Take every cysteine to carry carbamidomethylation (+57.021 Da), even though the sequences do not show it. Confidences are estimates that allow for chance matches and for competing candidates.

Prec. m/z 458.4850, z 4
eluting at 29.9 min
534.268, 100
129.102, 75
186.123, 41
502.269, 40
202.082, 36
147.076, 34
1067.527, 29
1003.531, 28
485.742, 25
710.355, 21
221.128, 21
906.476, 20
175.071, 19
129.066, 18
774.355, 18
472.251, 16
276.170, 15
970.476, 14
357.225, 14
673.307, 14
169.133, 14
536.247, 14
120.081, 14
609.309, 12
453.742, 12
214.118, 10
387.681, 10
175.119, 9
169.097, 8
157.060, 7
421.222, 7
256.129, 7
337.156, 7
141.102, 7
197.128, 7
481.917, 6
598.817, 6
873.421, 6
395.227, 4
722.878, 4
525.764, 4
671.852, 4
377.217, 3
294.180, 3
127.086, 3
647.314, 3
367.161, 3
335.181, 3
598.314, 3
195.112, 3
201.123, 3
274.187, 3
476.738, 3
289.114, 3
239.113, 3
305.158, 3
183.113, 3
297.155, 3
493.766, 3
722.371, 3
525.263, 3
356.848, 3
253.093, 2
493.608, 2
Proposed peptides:
  SSNVTFKPPVTHDM[Oxidation]VR, 99%
Mass error: +0.8 ppm; Explained intensity: 80%; Cleavages seen: 14 of 15; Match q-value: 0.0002; Measured neutral mass: 1829.911 Da; Residues whose order the peaks leave open: none
Fragment matches: 534.268 [y9^2+], 186.123 [internal NV-CO], 502.269 [y9-CH4SO^2+], 202.082 [internal SN], 147.076 [a2], 1067.527 [y9], 1003.531 [y9-CH4SO], 485.742 [y8^2+], 710.355 [y6-CH4SO], 906.476 [y8-CH4SO], 175.071 [b2], 774.355 [y6], 472.251 [y4-CH4SO], 276.170 [internal FK], 970.476 [y8], 357.225 [y3-CH4SO], 673.307 [y5], 169.133 [internal PV-CO], 536.247 [y4], 120.081 [Imm-F], 609.309 [y5-CH4SO], 453.742 [y8-CH4SO^2+], 214.118 [internal NV], 387.681 [y6^2+], 175.119 [y1], 157.060 [b2-H2O], 421.222 [y3], 337.156 [y5^2+], 197.128 [internal PV], 481.917 [y12^3+], 873.421 [y7], 395.227 [internal PPVT], 722.878 [y12^2+ isotope], 671.852 [y11^2+], 377.217 [internal TFK], 294.180 [internal PPV], 647.314 [internal PPVTHD], 598.314 [y10^2+], 195.112 [internal PP], 201.123 [internal VT], 274.187 [y2], 476.738 [y8-H2O^2+], 289.114 [b3], 239.113 [internal TH], 305.158 [y5-CH4SO^2+], 183.113 [internal VT-H2O], 722.371 [y12^2+], 525.263 [y9-H2O^2+], 253.093 [internal HD]

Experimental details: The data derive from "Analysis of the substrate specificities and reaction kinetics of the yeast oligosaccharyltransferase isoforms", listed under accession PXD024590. Organism: Saccharomyces cerevisiae. Experimental condition: strain: BY4742 derivative; material: purified oligosaccharyltransferase complex; genotype: OST3 complex only (ost6 deletion, OST3 overexpression, OST4-1D4 tag); extract: tryptic peptides, EndoH deglycosylated. Enzymatic digestion was performed using trypsin. Tandem mass spectra were obtained on Q Exactive by means of HCD fragmentation.